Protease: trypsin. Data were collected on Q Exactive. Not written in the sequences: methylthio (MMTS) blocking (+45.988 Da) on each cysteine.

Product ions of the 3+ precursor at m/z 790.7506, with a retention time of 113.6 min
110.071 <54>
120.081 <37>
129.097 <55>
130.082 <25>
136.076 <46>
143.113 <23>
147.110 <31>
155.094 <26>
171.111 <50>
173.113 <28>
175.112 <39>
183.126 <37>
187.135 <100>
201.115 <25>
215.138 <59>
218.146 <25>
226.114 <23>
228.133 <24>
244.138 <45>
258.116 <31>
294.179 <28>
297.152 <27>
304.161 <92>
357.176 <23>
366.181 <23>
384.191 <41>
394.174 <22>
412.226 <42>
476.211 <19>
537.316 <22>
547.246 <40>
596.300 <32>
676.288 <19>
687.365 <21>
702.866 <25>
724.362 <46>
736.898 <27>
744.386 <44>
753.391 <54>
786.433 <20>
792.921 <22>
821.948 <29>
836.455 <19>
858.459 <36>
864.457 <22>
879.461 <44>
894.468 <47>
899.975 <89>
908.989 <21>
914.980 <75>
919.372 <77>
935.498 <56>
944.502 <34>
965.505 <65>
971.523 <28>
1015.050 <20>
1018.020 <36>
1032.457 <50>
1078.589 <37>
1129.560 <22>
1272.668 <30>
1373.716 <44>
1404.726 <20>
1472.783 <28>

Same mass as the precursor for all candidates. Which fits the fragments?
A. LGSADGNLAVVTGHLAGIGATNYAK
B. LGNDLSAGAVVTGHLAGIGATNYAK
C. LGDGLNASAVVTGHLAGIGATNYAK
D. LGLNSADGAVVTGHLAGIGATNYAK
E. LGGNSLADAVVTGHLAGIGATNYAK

E fits best.

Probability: 99%
Ion assignments:
- 147.110: y1
- 596.300: y5
- 724.362: y7
- 894.468: y9
- 965.505: y10
- 1078.589: y11
- 1272.668: y13
- 1373.716: y14
- 687.365: y14(2+)
- 1472.783: y15
- 736.898: y15(2+)
- 786.433: y16(2+)
- 821.948: y17(2+)
- 879.461: y18(2+)
- 914.980: y19(2+)
- 971.523: y20(2+)
- 171.111: b2
- 228.133: b3
- 357.176: int ADAV
- 110.071: imm(H)
- 136.076: imm(Y)